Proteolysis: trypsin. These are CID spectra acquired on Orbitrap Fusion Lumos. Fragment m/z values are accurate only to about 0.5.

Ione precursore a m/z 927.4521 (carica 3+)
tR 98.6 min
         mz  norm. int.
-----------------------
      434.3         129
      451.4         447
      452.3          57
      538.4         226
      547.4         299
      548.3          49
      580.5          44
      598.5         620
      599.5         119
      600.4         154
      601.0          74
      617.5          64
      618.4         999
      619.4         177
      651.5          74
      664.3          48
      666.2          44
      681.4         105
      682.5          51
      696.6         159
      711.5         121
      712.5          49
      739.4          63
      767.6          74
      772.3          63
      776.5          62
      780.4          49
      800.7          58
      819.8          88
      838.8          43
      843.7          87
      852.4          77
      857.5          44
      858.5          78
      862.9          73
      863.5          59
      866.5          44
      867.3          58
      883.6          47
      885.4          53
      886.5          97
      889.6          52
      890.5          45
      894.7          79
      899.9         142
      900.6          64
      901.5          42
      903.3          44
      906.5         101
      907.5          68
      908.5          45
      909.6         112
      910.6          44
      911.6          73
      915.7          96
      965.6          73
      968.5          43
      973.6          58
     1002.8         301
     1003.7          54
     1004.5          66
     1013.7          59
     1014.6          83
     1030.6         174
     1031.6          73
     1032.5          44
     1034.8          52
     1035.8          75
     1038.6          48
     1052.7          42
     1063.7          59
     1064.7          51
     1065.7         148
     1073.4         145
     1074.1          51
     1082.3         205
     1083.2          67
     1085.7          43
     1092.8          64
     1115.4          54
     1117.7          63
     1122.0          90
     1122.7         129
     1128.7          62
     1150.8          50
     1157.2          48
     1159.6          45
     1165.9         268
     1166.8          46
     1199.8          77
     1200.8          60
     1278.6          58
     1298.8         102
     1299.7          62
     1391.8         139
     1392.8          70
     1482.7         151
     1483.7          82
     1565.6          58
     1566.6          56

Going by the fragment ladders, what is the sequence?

At charge 3+, a precursor m/z of 927.4521 gives a neutral mass of 2779.334 Da.

Series: y; read from: C-terminus; start: water plus a proton (19.018):
y1 451.4: +432.4 = K(+304.21)
y2 598.5: +147.1 = F
y3 711.5: +113.0 = L/I
y4 858.5: +147.0 = a mass that would fit F, or M(+15.99)
y5 973.6: +115.1 = D
y6 1030.6: +57.0 = G
y7 1159.6: +129.0 = E
y(n) 1482.7: +323.1 = possibly C(+57.02) + Y, or H + W
Intact peptide (MH+) less the final y ion: 1297.6 = a gap of unknown composition

The b series is read from the N-terminus and starts from a proton (1.007):
b1 434.3: +433.3 = E with the terminal +304.21
b2 547.4: +113.1 = L/I
b3 618.4: +71.0 = A
b(n) 886.5: +268.1 = possibly H + M
b(n) 1014.6: +128.1 = Q
b(n) 1128.7: +114.1 = N
b(n) 1199.8: +71.1 = A
b(n) 1298.8: +99.0 = V

What the steps support is (tmtpro)-ELA[268.1 Da]QNAV[323.1 Da]EGD[147.0 Da]LFK(tmtpro); they leave the rest open. L stands for leucine or isoleucine, which have the same mass.

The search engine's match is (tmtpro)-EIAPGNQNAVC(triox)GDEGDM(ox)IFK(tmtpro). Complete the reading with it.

PGN accounts for the 268.1 gap (calc. 268.117).
C(triox)GD accounts for the 323.1 gap (calc. 323.042).
M(ox) accounts for the 147.0 gap (calc. 147.035).
Its calculated mass is 2779.329 Da, and the precursor gives 2779.334.

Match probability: 85%
Matched peaks: 434.3 is b(1), 451.4 is y(1), 452.3 is y(1) 13C, 547.4 is b(2), 548.3 is b(2) 13C, 598.5 is y(2), 599.5 is y(2) 13C, 600.4 is b(3)-H2O or b(9)++, 618.4 is b(3), 619.4 is b(3) 13C, 711.5 is y(3), 712.5 is y(3) 13C, 858.5 is y(4), 886.5 is b(6), 973.6 is y(5), 1014.6 is b(7), 1030.6 is y(6), 1031.6 is y(6) 13C, 1082.3 is y(17)++, 1117.7 is y(18)++, 1128.7 is b(8), 1159.6 is y(7), 1165.9 is b(19)++, 1199.8 is b(9), 1200.8 is b(9) 13C, 1298.8 is b(10), 1299.7 is b(10) 13C, 1482.7 is y(10), 1483.7 is y(10) 13C